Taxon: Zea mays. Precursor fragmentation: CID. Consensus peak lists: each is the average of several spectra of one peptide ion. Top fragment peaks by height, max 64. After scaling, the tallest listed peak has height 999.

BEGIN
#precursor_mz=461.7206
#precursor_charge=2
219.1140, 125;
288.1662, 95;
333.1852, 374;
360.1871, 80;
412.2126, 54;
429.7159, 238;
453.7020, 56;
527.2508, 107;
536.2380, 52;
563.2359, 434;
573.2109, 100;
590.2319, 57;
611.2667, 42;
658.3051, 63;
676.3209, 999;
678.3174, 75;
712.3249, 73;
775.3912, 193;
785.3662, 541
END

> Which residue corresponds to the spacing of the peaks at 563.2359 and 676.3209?
Observed 113.0850, residue mass 113.0841, matched to leucine or isoleucine (L/I).

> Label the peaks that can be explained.
333.1852 → y2 +WK
563.2359 → y4 +DD
676.3209 → y5 +L
775.3912 → y6 +V
360.1871 → b3 +M[Oxidation]VL
590.2319 → b5 +DD
658.3051 → y5-18
712.3249 → b6-64
219.1140 → a2
429.7159 → precursor-64(2+)

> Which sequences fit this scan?
M[Oxidation]VLDDWK, probability 99%

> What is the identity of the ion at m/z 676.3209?
The peak at m/z 676.3209 is y5: the last 5 residues (LDDWK), charge 1+.

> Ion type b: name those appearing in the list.
b3 and b5.

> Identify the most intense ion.
You are looking at y5 at m/z 676.3209, which corresponds to the last 5 residues (LDDWK), charge 1+.

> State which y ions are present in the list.
y2, y4, y5 and y6.